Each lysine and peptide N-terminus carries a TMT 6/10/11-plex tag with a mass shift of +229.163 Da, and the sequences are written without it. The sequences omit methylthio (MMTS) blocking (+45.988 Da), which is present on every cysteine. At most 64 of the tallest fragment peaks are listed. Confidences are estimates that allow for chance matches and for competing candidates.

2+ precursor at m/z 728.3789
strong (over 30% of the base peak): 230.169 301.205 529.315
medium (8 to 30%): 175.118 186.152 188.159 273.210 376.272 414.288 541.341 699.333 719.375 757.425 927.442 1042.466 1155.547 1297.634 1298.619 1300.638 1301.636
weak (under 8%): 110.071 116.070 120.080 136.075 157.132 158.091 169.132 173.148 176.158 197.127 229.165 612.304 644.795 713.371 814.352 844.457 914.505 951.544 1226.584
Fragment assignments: y1 +K at 376.272; y3 +SC at 612.304; y4 +S at 699.333; y5 +D at 814.352; y6 +L at 927.442; y7 +D at 1042.466; y8 +L at 1155.547; b1 +A at 301.205; b2 +L at 414.288; b3 +D at 529.315; b5 +LD at 757.425; b6 +S at 844.457; a1 at 273.210; parent-H2O²⁺ at 719.375; cleaved tag at 230.169
Likeliest peptide: ALDLDSSCK, 99%
Mods: only the fixed ones
Chemical formula: C55[13C]8H108N12[15N]2O20S2
Error: -5.7 ppm
Bonds covered: 7 of 8
Observed mass: 1454.743 Da

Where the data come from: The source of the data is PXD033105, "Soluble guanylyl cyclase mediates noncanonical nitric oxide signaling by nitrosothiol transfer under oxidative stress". Species listed for the study: Mus musculus and Rattus norvegicus. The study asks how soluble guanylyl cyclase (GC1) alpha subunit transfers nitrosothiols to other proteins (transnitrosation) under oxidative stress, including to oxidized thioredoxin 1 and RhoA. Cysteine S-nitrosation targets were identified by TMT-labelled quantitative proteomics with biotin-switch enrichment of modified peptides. Digestion of the proteins employed trypsin. Data acquired on Q Exactive HF.